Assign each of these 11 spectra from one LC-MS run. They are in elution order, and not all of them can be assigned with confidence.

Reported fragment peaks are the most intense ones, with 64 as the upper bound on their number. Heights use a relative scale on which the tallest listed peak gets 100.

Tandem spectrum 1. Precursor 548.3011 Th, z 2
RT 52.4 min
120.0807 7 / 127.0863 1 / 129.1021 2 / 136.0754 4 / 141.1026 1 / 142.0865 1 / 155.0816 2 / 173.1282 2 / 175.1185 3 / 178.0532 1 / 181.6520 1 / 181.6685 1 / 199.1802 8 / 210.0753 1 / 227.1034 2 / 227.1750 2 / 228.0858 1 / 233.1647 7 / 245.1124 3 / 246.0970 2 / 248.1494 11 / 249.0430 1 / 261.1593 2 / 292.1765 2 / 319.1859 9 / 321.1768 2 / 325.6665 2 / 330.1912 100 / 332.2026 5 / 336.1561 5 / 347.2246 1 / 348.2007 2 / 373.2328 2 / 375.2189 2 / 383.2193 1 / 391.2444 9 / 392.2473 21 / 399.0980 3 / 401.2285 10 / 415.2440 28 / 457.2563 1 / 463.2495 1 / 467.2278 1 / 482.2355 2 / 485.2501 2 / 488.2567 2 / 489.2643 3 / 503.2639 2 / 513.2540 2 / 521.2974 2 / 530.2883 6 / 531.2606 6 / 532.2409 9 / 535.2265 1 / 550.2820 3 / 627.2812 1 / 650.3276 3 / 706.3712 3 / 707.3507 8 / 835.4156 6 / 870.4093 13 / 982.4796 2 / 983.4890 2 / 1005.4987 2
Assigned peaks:
120.0807  imm(F)
175.1185  y1
233.1647  a2
261.1593  b2
485.2501  b6-H2O
503.2639  b6
650.3276  b7
706.3712  y7
707.3507  b8
Ranked matches:
  LFAGGGFGGRR with an M+1 precursor, probability 65%
  another sequence or form, probability 35%

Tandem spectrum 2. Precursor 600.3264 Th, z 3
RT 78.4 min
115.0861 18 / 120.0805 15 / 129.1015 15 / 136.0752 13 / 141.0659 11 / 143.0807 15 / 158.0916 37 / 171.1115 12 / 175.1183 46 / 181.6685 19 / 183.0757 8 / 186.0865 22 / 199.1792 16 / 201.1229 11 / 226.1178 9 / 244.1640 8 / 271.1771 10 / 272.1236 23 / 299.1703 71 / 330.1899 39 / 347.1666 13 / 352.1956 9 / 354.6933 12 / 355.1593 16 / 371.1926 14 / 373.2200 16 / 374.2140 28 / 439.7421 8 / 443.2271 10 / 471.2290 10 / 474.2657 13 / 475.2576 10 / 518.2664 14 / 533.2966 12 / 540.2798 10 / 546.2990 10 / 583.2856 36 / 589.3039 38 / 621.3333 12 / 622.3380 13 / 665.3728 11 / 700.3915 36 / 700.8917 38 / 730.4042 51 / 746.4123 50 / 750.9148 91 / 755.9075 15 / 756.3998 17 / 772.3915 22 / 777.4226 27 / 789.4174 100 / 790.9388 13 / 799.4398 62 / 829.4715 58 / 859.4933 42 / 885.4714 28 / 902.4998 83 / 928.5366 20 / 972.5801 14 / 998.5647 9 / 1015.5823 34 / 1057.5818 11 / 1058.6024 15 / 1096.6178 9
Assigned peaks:
120.0805  imm(F)
158.0916  y1-NH3
175.1183  y1
373.2200  y3
474.2657  y4
533.2966  y15+++
540.2798  b11++
621.3333  y5
700.3915  y13++
700.8917  y13++ iso1
750.9148  y14++
777.4226  y7
799.4398  y15++
1058.6024  y10
Ranked matches:
  (+43.01)-SAPTANRPAIGVFTPTR, probability 85%
  another sequence or form, probability 15%
Monoisotopic mass: 1797.9486 Da; Mass error: +4.9 ppm; Explained intensity: 27%; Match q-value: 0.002

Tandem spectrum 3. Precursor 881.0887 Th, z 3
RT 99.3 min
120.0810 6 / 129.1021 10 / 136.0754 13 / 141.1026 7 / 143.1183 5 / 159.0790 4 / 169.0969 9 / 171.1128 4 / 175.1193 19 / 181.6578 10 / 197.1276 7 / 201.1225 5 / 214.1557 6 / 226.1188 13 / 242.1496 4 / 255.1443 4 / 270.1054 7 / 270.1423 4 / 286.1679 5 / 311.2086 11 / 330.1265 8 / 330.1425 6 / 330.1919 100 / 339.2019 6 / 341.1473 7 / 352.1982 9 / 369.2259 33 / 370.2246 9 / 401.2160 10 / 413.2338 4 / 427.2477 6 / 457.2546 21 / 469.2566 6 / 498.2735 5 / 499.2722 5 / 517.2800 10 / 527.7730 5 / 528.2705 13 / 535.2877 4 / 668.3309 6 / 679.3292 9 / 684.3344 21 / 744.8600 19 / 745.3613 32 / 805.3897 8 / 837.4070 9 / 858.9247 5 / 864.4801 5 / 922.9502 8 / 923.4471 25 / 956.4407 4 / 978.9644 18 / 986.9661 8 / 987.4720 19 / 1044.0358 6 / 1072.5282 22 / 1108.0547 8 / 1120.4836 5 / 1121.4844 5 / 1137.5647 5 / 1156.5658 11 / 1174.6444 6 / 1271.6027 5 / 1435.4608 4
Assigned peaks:
136.0754  imm(Y)
175.1193  y1
226.1188  internal-PAG
242.1496  internal-AGI
255.1443  y2-NH3
330.1265  b3
341.1473  internal-DPAG
352.1982  y3-NH3
369.2259  y3
498.2735  y4
527.7730  y9++
668.3309  b7
684.3344  y6
744.8600  y13++
745.3613  y13++ iso1
858.9247  y15++
922.9502  y17++
978.9644  y18-NH3++
987.4720  y18++
1072.5282  y20++
1108.0547  y21++
1156.5658  y22++
1271.6027  y24++
Ranked matches:
  VDDPAGIQ(+0.98)GALDGVYDRVDGEEPPR, probability 90%
Monoisotopic mass: 2640.2304 Da; Mass error: +5.3 ppm; Explained intensity: 42%; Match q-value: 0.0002

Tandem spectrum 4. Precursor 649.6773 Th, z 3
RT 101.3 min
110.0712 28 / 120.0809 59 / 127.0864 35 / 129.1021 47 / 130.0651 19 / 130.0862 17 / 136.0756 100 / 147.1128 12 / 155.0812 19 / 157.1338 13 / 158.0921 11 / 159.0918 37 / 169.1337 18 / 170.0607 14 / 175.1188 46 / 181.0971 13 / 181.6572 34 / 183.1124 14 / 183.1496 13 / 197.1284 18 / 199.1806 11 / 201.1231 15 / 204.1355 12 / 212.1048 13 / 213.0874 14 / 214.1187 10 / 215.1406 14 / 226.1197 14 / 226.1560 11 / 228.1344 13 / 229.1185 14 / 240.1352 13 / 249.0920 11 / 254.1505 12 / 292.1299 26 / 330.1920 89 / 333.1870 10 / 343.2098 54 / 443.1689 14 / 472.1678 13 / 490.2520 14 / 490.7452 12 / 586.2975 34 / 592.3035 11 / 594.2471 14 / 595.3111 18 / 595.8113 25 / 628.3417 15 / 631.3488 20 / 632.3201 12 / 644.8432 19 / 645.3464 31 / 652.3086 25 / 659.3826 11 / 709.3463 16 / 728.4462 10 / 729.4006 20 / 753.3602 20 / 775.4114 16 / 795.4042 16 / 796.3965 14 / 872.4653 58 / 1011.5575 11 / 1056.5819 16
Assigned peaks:
110.0712  imm(H)
120.0809  imm(F)
127.0864  a2
155.0812  b2
158.0921  y1-NH3
175.1188  y1
226.1560  a3
254.1505  b3
343.2098  y3
628.3417  y6
775.4114  y7
872.4653  y8
1056.5819  y10
Ranked matches:
  GPVGIN(+0.98)GSHAALPFGLDPAR, probability 75%
  GPVGINGSHAALPFGLDPAR with an M+1 precursor, probability 15%
Deamidation and a 13C precursor both add about 1 Da.

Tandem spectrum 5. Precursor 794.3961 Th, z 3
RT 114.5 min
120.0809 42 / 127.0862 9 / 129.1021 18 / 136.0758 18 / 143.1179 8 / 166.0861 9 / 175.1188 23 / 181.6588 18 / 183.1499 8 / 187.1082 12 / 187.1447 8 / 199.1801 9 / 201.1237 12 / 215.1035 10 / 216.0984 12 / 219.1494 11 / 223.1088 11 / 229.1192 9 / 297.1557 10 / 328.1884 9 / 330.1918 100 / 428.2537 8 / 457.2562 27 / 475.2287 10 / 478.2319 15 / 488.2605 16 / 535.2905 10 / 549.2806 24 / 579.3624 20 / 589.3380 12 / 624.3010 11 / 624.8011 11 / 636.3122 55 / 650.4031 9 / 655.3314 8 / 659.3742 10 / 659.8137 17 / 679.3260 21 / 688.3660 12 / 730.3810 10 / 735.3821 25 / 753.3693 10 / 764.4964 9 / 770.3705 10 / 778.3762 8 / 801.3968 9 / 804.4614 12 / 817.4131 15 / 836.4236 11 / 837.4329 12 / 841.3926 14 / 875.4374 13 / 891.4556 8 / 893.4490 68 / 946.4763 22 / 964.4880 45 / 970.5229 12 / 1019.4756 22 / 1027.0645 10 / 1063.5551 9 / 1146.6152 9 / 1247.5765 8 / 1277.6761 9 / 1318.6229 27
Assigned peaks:
136.0758  imm(Y)
175.1188  y1
187.1082  internal-VS
201.1237  internal-TV
229.1192  internal-DI
475.2287  y3-NH3
478.2319  b4
549.2806  y4
624.3010  b11++
624.8011  b11++ iso1
636.3122  y5
655.3314  internal-PLESDI
659.8137  b12++
688.3660  b6
735.3821  y6
817.4131  b7
836.4236  y7
837.4329  y7 iso1
875.4374  y8-H2O
893.4490  y8
946.4763  y9-H2O
964.4880  y9
1019.4756  b9
1063.5551  y10
1247.5765  b11
1318.6229  b12
Ranked matches:
  KYDAPLESDIDAVAGTVSGW(+31.99)VR, probability 85%
  another sequence or form, probability 15%
Monoisotopic mass: 2380.1547 Da; Mass error: +5.0 ppm; Explained intensity: 48%; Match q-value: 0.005

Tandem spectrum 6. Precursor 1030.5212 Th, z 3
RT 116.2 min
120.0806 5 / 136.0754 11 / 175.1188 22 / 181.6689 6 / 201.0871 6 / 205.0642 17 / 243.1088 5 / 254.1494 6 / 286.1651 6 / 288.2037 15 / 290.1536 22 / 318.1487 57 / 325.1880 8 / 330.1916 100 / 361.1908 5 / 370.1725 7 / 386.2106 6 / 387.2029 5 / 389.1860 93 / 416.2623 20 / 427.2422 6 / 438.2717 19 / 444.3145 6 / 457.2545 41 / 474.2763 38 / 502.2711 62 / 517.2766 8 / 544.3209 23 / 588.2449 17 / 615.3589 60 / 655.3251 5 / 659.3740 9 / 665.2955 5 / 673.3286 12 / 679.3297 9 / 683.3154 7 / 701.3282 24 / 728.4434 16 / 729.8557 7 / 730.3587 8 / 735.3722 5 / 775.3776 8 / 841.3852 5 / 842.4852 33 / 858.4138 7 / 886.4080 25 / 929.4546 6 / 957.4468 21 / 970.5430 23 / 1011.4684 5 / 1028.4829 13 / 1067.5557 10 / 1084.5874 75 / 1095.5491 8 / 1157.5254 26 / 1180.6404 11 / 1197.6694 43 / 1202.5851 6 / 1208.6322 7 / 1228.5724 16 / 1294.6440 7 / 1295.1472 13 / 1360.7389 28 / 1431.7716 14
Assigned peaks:
136.0754  imm(Y)
175.1188  y1
201.0871  internal-AE
205.0642  b2
243.1088  internal-NQ
254.1494  b3-CH4SO
288.2037  y2
290.1536  a3
318.1487  b3
325.1880  b4-CH4SO
361.1908  a4
370.1725  internal-PGTN
389.1860  b4
416.2623  y3
438.2717  b5-CH4SO
474.2763  a5
502.2711  b5
544.3209  y4
588.2449  internal-PGTNW(+31.99)
615.3589  y5
701.3282  internal-PGTNW(+31.99)I
728.4434  y6
842.4852  y7
970.5430  y8
1067.5557  y9-NH3
1084.5874  y9
1180.6404  y10-NH3
1197.6694  y10
1202.5851  b11
1294.6440  y23++
1295.1472  y23++ iso1
1360.7389  y11
1431.7716  y12
Ranked matches:
  M(+15.99)GLAIPGTNW(+31.99)IGQAAEAYLNQNIAQQLR, probability 75%
  another sequence or form, probability 25%

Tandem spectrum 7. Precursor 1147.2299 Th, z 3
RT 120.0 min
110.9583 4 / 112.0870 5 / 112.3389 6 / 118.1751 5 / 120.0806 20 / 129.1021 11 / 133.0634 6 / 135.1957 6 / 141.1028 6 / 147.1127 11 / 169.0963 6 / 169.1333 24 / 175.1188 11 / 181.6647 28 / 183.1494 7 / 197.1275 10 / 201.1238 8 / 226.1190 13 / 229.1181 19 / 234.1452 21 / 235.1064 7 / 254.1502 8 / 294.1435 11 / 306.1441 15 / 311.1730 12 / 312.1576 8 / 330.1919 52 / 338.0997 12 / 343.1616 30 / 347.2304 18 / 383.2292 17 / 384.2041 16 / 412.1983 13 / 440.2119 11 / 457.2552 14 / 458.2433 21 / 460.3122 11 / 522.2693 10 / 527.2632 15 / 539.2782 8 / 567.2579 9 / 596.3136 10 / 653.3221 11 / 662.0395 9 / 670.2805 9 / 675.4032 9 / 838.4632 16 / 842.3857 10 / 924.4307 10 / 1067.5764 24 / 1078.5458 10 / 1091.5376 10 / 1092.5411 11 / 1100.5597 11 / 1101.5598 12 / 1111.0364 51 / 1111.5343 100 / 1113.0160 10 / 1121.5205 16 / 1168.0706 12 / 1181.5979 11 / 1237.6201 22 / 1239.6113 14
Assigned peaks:
120.0806  imm(F)
129.1021  y1-H2O
147.1127  y1
201.1238  a2
226.1190  internal-PAG
229.1181  b2
234.1452  y2
254.1502  internal-PVG
306.1441  internal-SFA
311.1730  internal-NPV
343.1616  b3
347.2304  y3
412.1983  internal-PAGW
440.2119  b4
460.3122  y4
539.2782  b5
596.3136  b6
653.3221  b7
675.4032  y7
838.4632  y8
1100.5597  y10
1101.5598  y10 iso1
1111.0364  y21++
1111.5343  y21++ iso1
1237.6201  y11
Ranked matches:
  IDNPVGGFSFALPAGWVESDAAHFDYGSALLSK with an M+1 precursor, probability 90%
Monoisotopic mass: 3437.6568 Da; Explained intensity: 50%; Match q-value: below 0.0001

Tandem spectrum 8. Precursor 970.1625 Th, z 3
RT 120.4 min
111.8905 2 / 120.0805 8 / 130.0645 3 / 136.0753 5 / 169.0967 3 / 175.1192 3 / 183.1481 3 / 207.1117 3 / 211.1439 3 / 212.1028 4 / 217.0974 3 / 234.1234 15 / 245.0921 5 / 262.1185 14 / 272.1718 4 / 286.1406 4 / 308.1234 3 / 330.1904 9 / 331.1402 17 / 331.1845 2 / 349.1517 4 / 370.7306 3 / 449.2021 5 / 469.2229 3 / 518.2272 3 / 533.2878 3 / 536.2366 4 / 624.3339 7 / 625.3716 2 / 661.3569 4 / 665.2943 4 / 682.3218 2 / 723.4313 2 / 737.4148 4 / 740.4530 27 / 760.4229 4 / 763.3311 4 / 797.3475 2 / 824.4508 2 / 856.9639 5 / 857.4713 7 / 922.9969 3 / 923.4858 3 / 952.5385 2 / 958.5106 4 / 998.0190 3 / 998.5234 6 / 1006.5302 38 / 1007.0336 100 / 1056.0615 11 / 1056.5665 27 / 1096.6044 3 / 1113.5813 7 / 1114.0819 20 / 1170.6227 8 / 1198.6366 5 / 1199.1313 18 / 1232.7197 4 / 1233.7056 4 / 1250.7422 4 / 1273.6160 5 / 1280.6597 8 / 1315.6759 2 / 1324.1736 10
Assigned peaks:
120.0805  imm(F)
136.0753  imm(Y)
175.1192  y1
234.1234  a2
245.0921  b2-NH3
262.1185  b2
272.1718  y2
286.1406  internal-GLD
308.1234  internal-SYG
331.1402  b3-H2O
349.1517  b3
370.7306  y7++
449.2021  internal-YGLD
625.3716  y12++
665.2943  b6-NH3
682.3218  b6
723.4313  y7-NH3
740.4530  y7
797.3475  b7
856.9639  y17++
857.4713  y17++ iso1
998.0190  y20-NH3++
998.5234  y20-NH3++ iso1
1006.5302  y20++
1007.0336  y20++ iso1
1056.0615  y21++
1056.5665  y21++ iso1
1113.5813  y22++
1114.0819  y22++ iso1
1198.6366  y24++
1199.1313  y24++ iso1
1232.7197  y12-NH3
Ranked matches:
  NFSYGLDVPAMGGMFAPLIADGALARPR with an M+1 precursor, probability 90%
Monoisotopic mass: 2906.4571 Da; Explained intensity: 75%; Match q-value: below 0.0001

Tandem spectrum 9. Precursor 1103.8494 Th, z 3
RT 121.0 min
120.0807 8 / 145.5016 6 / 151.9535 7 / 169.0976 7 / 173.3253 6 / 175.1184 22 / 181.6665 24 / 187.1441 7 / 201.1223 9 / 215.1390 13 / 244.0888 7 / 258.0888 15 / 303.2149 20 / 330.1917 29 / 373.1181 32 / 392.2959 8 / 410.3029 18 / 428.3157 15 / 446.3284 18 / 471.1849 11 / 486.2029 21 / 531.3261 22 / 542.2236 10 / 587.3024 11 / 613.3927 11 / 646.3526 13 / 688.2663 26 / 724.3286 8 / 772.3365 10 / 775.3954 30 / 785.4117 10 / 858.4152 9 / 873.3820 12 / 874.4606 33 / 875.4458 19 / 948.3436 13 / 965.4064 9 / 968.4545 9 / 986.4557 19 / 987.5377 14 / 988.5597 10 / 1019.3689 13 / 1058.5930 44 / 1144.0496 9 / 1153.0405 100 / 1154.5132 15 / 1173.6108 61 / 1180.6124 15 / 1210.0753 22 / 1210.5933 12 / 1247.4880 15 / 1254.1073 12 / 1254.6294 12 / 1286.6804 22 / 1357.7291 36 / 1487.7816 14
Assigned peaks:
175.1184  y1
187.1441  a2
201.1223  internal-SL
215.1390  b2
258.0888  internal-PC(+57.02)
303.2149  y2
373.1181  internal-PC(+57.02)D
486.2029  internal-LPC(+57.02)D
531.3261  y4
587.3024  y10++
646.3526  y5
775.3954  y6
858.4152  y15-NH3++
873.3820  b10-H2O
874.4606  y7
986.4557  b11-H2O
987.5377  y8
1058.5930  y9
1144.0496  y20-H2O++
1153.0405  y20++
1173.6108  y10
1286.6804  y11
1357.7291  y12
Ranked matches:
  ITGDGGTAMSLPC(+57.02)DLSDMEAIDALVEDVEKR with an M+1 precursor, probability 90%
Monoisotopic mass: 3307.5258 Da; Explained intensity: 57%; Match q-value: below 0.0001

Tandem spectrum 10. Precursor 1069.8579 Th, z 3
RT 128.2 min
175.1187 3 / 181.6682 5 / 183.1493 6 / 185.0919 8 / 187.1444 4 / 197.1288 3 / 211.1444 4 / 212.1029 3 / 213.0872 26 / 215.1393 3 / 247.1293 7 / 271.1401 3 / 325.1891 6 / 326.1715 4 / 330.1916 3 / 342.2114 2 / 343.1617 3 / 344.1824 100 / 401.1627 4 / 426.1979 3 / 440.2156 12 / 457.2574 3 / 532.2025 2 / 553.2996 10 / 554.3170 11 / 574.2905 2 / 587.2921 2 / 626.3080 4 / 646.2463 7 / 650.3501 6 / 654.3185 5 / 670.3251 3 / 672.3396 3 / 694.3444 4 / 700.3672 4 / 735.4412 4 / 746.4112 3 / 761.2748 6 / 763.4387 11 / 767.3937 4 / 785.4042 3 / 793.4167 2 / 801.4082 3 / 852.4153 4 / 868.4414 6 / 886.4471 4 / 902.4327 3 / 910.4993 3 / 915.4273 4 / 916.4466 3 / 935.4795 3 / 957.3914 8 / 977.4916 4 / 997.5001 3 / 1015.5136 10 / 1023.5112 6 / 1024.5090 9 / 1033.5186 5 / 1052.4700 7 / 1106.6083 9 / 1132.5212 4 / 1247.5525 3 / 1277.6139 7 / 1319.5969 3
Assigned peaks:
175.1187  y1
626.3080  y6
1132.5212  y10
1247.5525  y11
1277.6139  y25++
Ranked matches:
  AVAGAPWPPELAADVAAVTTADFEMVAAGHDR with an M+1 precursor, probability 60%
  AGLPADELTATVQRFNAFARSGVDEDYHR with an M+1 precursor, probability 15%
  another sequence or form, probability 25%
The evidence is split between these peptides.

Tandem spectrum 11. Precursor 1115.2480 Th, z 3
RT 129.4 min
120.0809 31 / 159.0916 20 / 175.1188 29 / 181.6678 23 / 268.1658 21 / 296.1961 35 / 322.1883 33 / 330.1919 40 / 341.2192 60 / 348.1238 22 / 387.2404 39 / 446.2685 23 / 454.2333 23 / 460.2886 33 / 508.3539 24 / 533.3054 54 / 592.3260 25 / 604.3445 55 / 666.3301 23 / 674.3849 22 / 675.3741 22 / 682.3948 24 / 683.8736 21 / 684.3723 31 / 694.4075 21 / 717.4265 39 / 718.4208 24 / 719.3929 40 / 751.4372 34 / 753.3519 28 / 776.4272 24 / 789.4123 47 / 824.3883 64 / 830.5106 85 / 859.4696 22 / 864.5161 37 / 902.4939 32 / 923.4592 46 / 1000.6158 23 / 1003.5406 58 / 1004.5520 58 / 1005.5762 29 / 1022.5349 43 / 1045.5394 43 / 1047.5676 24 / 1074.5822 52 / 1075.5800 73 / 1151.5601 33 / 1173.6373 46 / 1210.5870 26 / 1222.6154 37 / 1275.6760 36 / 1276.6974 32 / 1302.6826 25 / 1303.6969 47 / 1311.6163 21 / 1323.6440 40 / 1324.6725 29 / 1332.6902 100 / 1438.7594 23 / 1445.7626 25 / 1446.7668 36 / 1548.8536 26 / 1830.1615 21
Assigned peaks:
175.1188  y1
296.1961  b3
348.1238  internal-AM(+15.99)E
446.2685  y4
508.3539  b5
533.3054  y5
604.3445  y6
694.4075  b7
717.4265  y7
751.4372  b8
830.5106  y8
864.5161  b9
1000.6158  y10
1275.6760  y12
1332.6902  y13
1445.7626  y14
1446.7668  y14 iso1
Ranked matches:
  VPVVLDAGIGTASDAALAM(+15.99)ELGC(+57.02)DAVLLASAVTR with an M+1 precursor, probability 90%
Monoisotopic mass: 3341.7211 Da; Explained intensity: 30%; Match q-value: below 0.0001

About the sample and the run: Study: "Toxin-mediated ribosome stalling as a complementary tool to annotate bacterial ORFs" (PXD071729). Sample origin: Mycobacterium tuberculosis H37Rv. The digesting enzyme was trypsin. The instrument was Orbitrap Eclipse.